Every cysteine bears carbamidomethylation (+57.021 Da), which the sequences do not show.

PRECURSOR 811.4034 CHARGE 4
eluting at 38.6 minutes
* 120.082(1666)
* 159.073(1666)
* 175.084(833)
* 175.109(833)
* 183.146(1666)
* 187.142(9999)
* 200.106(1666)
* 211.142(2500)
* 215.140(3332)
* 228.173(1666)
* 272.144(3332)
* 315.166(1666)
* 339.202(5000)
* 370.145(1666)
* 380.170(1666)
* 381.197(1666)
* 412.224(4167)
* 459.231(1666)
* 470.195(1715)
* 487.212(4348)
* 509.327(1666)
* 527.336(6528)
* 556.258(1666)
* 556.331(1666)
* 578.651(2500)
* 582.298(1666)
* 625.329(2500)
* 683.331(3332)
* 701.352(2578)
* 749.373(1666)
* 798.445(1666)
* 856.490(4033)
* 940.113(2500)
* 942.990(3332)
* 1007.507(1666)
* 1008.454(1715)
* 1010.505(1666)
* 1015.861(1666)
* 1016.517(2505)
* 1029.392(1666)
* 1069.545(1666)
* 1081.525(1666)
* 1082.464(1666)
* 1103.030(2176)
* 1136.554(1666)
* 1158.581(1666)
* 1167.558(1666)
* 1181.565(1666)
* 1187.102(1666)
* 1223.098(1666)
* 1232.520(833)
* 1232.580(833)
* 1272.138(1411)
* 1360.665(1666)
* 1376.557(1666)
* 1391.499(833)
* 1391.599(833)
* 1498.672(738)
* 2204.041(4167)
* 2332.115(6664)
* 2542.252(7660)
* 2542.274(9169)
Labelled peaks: 527.34 is y4, 798.45 is y7 +GVD, 942.99 is y17^2, 1016.52 is y18^2 +F, 2204.04 is y20 +GD, 2332.12 is y21 +Q, 1223.10 is y22^2 +L, 2542.25 is y23 +P, 215.14 is b2 +TI, 701.35 is b8, 1007.51 is y18-18^2, 412.22 is b5-18, 683.33 is b8-18, 187.14 is a2, 339.20 is internal PLQ, 120.08 is Imm-F
Sequence: TIGSAGDVPLQGDFSAEHMIFGVDGVDPVRR (confidence 90%)
PTMs: none | Elemental formula: C141H220N40O46S | Theoretical neutral mass: 3241.5826 Da | Precursor mass error: +0.6 ppm | Share of listed intensity explained: 43% | Backbone bonds with an ion: 9 of 30 | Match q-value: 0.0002 | Protein: ABC transporter I family member 21 like (CEY00_Acc25631, A0A2R6PP96) | Position in protein: 96-126 | Species: Actinidia chinensis

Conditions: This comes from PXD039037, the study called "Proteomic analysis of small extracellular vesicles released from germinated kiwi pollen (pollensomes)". Sample from Actinidia chinensis. Experimental condition: material: extracellular vesicles from pollen; treatment: germinated pollen; medium: germination medium (10% sucrose, boric acid, calcium nitrate). Cleavage enzyme: trypsin. For these measurements the instrument was TripleTOF 6600.